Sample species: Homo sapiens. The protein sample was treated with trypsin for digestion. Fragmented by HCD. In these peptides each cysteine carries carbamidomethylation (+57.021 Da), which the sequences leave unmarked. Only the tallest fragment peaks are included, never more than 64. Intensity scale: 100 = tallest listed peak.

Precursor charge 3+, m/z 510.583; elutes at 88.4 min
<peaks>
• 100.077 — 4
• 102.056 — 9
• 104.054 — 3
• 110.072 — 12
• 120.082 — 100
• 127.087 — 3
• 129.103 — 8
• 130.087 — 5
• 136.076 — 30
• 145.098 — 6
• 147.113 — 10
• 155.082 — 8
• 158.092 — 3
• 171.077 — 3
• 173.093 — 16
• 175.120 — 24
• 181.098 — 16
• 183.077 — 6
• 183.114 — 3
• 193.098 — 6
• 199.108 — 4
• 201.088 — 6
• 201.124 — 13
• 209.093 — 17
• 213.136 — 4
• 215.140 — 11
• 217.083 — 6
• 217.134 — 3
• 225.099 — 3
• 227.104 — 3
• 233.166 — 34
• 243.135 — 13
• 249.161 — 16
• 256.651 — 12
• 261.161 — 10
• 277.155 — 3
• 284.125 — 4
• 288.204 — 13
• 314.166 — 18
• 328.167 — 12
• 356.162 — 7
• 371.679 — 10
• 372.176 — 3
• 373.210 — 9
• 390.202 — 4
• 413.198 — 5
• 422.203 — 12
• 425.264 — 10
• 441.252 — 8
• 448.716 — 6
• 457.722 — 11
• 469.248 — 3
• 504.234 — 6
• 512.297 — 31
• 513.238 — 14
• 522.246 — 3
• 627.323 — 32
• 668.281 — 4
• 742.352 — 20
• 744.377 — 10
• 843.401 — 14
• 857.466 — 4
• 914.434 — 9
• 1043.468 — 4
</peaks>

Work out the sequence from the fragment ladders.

At charge 3+, a precursor m/z of 510.583 gives a neutral mass of 1528.727 Da.

Here is the y series, read from the C-terminus and starting from water plus a proton (19.018):
y1 175.120: +156.102 = R
y2 288.204: +113.084 = L/I
y3 425.264: +137.060 = H
y4 512.297: +87.033 = S
y5 627.323: +115.026 = possibly D
y6 742.352: +115.029 = D
y7 843.401: +101.049 = T
y8 914.434: +71.033 = A
Whole peptide (MH+) minus the last y ion: 615.30 = an open gap

These steps get as far as [615.30 Da]ATD[115.026 Da]SHLR, leaving the gaps open. Any L could be I.

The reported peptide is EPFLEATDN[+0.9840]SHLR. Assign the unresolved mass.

615.30: EPFLE, 615.290 by calculation
115.026: N[+0.9840], 115.027 by calculation
Total: 1528.716 Da calculated, 1528.727 Da from the precursor.

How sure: 0.99
What each peak is: 120.082 (F immonium), 233.166 (FL-CO internal), 627.323 (y5), 512.297 (y4), 175.120 (y1), 742.352 (y6), 314.166 (y5^2), 209.093 (b2-H2O), 173.093 (AT internal), 843.401 (y7), 513.238 (y9-H2O^2), 288.204 (y2), 243.135 (LE internal), 422.203 (y7^2), 110.072 (H immonium), 256.651 (y4^2), 457.722 (y8^2), 215.140 (LE-CO internal), 371.679 (y6^2), 261.161 (FL internal), 425.264 (y3), 102.056 (a1), 914.434 (y8), 155.082 (AT-H2O internal), 356.162 (b3-H2O), 183.077 (EA-H2O internal), 217.083 (TD internal), 201.088 (EA internal), 448.716 (y8-H2O^2), 145.098 (AT-CO internal), 413.198 (y7-H2O^2), 390.202 (FLE internal), 199.108 (a2), 213.136 (y3^2), 522.246 (y9^2), 225.099 (SH internal), 227.104 (b2), 469.248 (b4-H2O), 158.092 (y1-NH3)